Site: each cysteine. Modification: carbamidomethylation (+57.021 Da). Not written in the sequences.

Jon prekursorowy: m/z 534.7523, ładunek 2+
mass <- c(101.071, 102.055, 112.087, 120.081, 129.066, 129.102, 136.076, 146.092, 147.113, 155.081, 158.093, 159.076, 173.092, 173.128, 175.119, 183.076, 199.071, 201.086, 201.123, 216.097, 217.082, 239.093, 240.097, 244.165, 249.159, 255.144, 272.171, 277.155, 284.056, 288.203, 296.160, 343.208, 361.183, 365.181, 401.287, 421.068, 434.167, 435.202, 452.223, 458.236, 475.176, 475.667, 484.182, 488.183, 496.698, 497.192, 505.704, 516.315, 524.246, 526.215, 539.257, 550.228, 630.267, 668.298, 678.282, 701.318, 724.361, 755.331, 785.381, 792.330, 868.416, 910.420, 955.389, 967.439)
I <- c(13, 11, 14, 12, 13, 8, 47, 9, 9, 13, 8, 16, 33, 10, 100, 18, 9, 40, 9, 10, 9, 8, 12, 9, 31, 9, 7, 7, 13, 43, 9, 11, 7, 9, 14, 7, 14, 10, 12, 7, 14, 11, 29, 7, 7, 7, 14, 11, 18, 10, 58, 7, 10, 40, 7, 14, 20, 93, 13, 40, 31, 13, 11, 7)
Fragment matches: {"a(1)": 102.055, "imm(R-NH3)": 112.087, "imm(Y)": 136.076, "y(1)-NH3": 158.093, "a(2)": 173.092, "LS-CO internal": 173.128, "y(1)": 175.119, "b(2)-H2O": 183.076, "SE-H2O internal": 199.071, "b(2)": 201.086, "LS internal": 201.123, "SE internal": 217.082, "b(3)-H2O": 296.160, "y(3)-NH3": 435.202, "y(3)": 452.223, "y(4)": 539.257, "y(5)": 668.298, "y(6)": 755.331, "y(7)": 868.416}
Candidate sequences:
1. EALSESYNR (0.99)
Formula: C44H69N13O18 | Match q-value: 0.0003 | Order taken from the database: E1-A2, Y7-N8

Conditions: The specimen is from Marchantia polymorpha. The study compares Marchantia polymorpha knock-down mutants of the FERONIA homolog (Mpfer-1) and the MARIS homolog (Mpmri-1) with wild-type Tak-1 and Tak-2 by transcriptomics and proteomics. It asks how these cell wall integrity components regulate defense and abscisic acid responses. Protein digestion was performed with trypsin. Acquired on Q Exactive Plus with HCD.